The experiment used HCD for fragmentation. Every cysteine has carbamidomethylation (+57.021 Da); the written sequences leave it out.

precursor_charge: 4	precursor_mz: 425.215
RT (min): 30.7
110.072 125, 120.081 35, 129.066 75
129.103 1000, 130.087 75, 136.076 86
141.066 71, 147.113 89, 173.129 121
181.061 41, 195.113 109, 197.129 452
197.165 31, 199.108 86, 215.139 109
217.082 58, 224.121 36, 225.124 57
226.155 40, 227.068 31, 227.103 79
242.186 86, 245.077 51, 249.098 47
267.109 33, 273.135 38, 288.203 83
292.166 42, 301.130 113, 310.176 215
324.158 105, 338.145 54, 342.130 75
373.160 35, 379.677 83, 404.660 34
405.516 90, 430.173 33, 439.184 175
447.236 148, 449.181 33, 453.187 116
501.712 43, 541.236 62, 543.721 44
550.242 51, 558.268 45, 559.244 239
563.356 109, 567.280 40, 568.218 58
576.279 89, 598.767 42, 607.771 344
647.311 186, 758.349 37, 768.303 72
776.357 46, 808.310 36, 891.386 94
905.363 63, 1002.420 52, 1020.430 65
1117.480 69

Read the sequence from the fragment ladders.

The 4+ precursor ion, m/z 425.215, has neutral mass 1696.831 Da.

The y ladder begins at 19.018 (water plus a proton) and is read from the C-terminus:
y1 147.113: +128.095 = K
y2 310.176: +163.063 = Y
y3 447.236: +137.060 = H
y4 576.279: +129.043 = E
y5 647.311: +71.032 = A
y6 776.357: +129.046 = E
y7 891.386: +115.029 = D
y8 1020.430: +129.044 = E
y9 1117.480: +97.050 = P
MH+ minus the last y ion: 580.36 = a gap of unknown composition

These singly charged ions give only part of the sequence: (580.36 Da)PEDEAEHYK.

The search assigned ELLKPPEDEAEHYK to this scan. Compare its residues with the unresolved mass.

- ELLKP: calculated 580.358, observed 580.36
The peptide's calculated mass is 1696.831 Da.

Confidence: 0.99
Marked peaks: 147.113 y1, 310.176 y2, 447.236 y3, 224.121 y3²⁺, 576.279 y4, 647.311 y5, 324.158 y5²⁺, 776.357 y6, 891.386 y7, 1020.430 y8, 1117.480 y9, 559.244 y9²⁺, 607.771 y10²⁺, 405.516 y10³⁺, 129.103 y1-H2O, 130.087 y1-NH3, 292.166 y2-H2O, 558.268 y4-H2O, 758.349 y6-H2O, 379.677 y6-H2O²⁺, 1002.420 y8-H2O, 501.712 y8-H2O²⁺, 550.242 y9-H2O²⁺, 598.767 y10-H2O²⁺, 225.124 b2-H2O, 563.356 b5-H2O, 215.139 a2, 195.113 int(PP), 199.108 int(PE-CO), 217.082 int(ED-CO), 226.155 int(KP), 227.068 int(ED-H2O), 227.103 int(PE), 242.186 int(LK), 245.077 int(ED), 249.098 int(EH-H2O), 267.109 int(EH), 273.135 int(HY-CO), 301.130 int(HY), 338.145 int(AEH), 342.130 int(PED), 430.173 int(EHY), 439.184 int(PPED), 110.072 Imm-H, 136.076 Imm-Y